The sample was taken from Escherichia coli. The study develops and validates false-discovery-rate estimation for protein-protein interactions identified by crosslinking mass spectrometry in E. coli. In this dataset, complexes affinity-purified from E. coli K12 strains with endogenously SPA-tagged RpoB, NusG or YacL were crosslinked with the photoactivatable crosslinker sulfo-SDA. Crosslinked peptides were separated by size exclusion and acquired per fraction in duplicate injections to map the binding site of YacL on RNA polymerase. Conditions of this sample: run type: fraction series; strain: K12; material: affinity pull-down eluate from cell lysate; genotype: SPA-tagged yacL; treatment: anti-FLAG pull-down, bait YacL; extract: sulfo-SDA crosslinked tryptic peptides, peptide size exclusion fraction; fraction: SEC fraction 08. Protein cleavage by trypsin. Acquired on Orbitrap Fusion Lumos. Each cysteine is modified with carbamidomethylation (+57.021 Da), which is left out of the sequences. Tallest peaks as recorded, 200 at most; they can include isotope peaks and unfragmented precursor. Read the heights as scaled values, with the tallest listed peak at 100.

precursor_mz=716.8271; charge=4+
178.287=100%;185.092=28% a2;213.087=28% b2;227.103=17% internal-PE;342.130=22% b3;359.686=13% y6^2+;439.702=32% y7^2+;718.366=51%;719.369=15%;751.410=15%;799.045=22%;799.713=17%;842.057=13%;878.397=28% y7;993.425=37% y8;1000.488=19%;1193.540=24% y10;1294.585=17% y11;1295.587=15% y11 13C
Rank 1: DPEEGGMRPNQM(ox)VLTSIDCPTCGRK (confidence 0.45); alternatively DPEEGGM(ox)RPNQMVLTSIDCPTCGRK (confidence 0.40)